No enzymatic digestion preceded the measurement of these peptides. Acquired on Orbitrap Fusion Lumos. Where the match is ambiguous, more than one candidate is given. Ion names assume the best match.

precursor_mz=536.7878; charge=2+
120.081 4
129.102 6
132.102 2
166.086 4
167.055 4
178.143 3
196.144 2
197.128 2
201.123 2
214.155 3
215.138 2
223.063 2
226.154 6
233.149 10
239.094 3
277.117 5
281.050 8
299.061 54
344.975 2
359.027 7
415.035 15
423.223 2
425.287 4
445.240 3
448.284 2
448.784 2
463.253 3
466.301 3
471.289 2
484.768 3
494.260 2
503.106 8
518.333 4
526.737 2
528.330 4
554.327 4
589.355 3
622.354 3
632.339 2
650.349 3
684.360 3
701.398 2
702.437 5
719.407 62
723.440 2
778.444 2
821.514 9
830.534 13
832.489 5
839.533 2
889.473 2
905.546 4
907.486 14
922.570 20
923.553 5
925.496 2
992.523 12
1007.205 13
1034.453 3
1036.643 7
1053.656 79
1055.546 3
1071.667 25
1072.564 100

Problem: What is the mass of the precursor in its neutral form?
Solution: 1071.561 Da [(m/z − 1.00728) × 2].

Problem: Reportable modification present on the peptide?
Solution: Yes, the peptide carries cyclisation to pyroglutamate on the N-terminus.

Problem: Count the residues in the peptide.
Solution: 9 amino acid residues.

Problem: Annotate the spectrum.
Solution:
166.086: y1
423.223: y3
494.260: y4
622.354: y5
719.407: y6
832.489: y7
650.349: b6
778.444: b7
907.486: b8
277.117: y2-H2O
701.398: y6-H2O
632.339: b6-H2O
889.473: b8-H2O
445.240: b8-H2O 2+
1072.564: precursor
120.081: immonium F

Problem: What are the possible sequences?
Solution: (-17.03)-QEIPKAKEF
Reliability: 0.99
Close rivals: nothing close